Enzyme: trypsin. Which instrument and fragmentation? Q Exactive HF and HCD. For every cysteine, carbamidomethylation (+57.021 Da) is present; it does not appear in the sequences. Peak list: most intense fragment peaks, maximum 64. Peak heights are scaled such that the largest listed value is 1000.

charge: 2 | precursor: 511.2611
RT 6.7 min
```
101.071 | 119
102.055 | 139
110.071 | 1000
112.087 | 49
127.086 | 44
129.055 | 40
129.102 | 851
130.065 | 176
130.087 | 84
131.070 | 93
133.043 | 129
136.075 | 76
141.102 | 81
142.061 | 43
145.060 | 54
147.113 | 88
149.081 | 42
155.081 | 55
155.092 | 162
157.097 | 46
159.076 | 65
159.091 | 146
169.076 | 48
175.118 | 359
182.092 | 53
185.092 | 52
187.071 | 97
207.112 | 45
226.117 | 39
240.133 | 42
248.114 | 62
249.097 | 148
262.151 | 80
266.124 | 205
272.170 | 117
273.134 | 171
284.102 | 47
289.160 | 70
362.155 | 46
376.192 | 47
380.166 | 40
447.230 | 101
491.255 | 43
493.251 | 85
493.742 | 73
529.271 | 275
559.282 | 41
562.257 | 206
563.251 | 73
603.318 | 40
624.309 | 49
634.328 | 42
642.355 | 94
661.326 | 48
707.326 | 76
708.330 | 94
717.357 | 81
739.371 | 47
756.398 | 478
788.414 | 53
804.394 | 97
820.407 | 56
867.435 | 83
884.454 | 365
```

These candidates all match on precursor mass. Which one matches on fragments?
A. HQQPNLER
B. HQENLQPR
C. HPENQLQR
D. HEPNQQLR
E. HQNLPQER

The answer is E. Matched fragment ions of the b and y series: 4 for A, 5 for B, 2 for C, 2 for D and 8 for E.

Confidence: 99%
Fragment annotation:
y1	175.118
y4	529.271
y5	642.355
y6	756.398
y7	884.454
b2	266.124
b3	380.166
b4	493.251
y6-NH3	739.371
y7-NH3	867.435
b2-H2O	248.114
b2-NH3	249.097
b3-H2O	362.155
int. PQ	226.117
immonium Q	101.071
immonium E	102.055
immonium H	110.071
immonium R-NH3	112.087